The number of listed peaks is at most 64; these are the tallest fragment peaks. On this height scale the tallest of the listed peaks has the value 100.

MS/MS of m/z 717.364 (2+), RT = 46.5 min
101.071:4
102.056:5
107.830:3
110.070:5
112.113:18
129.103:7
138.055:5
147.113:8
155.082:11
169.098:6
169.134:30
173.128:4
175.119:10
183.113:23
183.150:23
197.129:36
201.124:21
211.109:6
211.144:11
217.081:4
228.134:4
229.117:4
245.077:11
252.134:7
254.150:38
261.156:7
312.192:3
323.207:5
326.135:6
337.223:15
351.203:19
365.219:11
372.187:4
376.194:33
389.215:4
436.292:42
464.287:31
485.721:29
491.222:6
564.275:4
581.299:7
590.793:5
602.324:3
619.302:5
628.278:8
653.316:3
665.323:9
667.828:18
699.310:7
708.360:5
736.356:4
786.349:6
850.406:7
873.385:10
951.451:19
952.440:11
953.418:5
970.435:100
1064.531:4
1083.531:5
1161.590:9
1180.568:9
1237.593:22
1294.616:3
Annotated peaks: 175.119 -> y1, 376.194 -> y3, 564.275 -> y5, 665.323 -> y6, 736.356 -> y7, 850.406 -> y8, 951.451 -> y9, 1064.531 -> y10, 1161.590 -> y11, 581.299 -> y11^2, 201.124 -> b2, 183.113 -> b2-H2O, 254.150 -> b3-H2O, 351.203 -> b4-H2O, 464.287 -> b5-H2O, 173.128 -> a2, 708.360 -> p-NH3^2, 312.192 -> internal PIT
Best match: VTAPITNATSTNSR via the M+1 peak
Estimated confidence: probable, 90%
Calculated monoisotopic mass: 1431.7318 Da
Neutral mass: 1432.713 Da (M+1 peak)
Residues the ladder does not order: V1-T2, S10-T11, N12-S13

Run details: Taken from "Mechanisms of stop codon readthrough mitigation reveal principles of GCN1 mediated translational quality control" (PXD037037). The study's record names Caenorhabditis elegans and Homo sapiens. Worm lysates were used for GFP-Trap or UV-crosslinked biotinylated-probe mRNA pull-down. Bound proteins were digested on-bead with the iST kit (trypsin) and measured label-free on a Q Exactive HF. Proteolysis was carried out with trypsin. MS instrument: Q Exactive HF | fragmentation: HCD.